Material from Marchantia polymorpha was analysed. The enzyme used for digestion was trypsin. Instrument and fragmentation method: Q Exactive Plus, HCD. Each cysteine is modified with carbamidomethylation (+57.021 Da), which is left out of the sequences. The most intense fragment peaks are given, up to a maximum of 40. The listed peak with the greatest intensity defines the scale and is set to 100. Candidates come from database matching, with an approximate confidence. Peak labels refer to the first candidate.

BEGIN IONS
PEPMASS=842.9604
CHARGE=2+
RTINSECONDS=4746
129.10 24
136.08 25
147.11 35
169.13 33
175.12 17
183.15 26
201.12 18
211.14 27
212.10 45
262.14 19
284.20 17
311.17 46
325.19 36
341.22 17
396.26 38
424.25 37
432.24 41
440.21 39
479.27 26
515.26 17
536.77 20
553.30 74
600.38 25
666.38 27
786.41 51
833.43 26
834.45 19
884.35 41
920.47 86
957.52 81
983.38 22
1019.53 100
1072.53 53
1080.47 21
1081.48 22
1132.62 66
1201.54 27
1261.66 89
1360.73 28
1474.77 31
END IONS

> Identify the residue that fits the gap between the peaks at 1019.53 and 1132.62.
The match is leucine or isoleucine (L/I): gap 113.09, residue mass 113.08.

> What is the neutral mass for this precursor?
Evaluating 2 × (m/z − 1.00728) gives 1683.906 Da.

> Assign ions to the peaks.
147.11: y1 | 262.14: y2 | 432.24: y4 | 833.43: y8 | 920.47: y9 | 1019.53: y10 | 1132.62: y11 | 1261.66: y12 | 1360.73: y13 | 1474.77: y14 | 786.41: y15++ | 211.14: b2 | 325.19: b3 | 424.25: b4 | 553.30: b5 | 666.38: b6 | 129.10: y1-H2O | 183.15: a2 | 396.26: a4 | 834.45: parent-NH3++ | 201.12: int. TV | 212.10: int. PN | 311.17: int. PNV | 440.21: int. PNVE

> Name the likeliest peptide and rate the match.
LPNVEIVSSNTVGLDK
Probability correct: 0.99

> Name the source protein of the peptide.
D-isomer specific 2-hydroxyacid dehydrogenase NAD-binding domain-containing protein (AXG93_2490s1580, A0A176W5Q6), residues 103 to 118 (not unique: other genes encoding it, 1).

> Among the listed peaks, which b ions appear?
b2, b3, b4, b5 and b6.